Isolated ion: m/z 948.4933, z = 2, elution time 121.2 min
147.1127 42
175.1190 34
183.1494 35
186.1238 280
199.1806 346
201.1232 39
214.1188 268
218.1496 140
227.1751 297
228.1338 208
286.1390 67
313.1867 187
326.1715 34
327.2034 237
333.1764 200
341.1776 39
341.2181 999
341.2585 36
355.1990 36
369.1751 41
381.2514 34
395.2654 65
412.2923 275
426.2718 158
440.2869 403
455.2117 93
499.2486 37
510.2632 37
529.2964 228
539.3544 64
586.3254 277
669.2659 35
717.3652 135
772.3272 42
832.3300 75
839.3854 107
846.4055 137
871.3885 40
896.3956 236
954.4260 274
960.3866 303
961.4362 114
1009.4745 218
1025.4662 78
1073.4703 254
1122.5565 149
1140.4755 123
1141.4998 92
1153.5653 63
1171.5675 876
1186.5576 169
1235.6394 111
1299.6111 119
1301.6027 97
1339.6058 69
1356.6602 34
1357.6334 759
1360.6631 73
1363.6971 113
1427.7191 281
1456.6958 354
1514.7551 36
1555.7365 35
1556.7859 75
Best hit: IINVVGEPIDEMGPVN[Deamidated]AK, probability 99%
Molecular formula: C83H138N20O28S | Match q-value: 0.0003 | From protein: ATP synthase subunit beta (atpD, Q6MGM7) | Species: Bdellovibrio bacteriovorus | Measured neutral mass: 1894.972 Da | Residues whose order the peaks leave open: G6-E7, P8-I9, P14-V15
What each peak is: 147.1127 y1 | 218.1496 y2 | 333.1764 y3 | 529.2964 y5 | 586.3254 y6 | 717.3652 y7 | 846.4055 y8 | 961.4362 y9 | 1171.5675 y11 | 1357.6334 y13 | 1456.6958 y14 | 227.1751 b2 | 341.2181 b3 | 440.2869 b4 | 539.3544 b5 | 201.1232 y2-17 | 1153.5653 y11-18 | 1339.6058 y13-18 | 199.1806 a2 | 412.2923 a4 | 186.1238 internal NV-28 | 214.1188 internal NV | 228.1338 internal IN | 286.1390 internal VGE | 313.1867 internal NVV | 326.1715 internal PID | 327.2034 internal INV | 369.1751 internal GPVN[Deamidated] | 426.2718 internal INVV | 455.2117 internal EPID

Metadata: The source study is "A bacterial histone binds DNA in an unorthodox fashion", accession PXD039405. Recorded for this sample: organism: Bdellovibrio bacteriovorus; material: cells; extract: whole cell extract; method: Q Exactive, HCD, 120 min gradient. Proteins were digested with trypsin. Method used for fragmentation: HCD.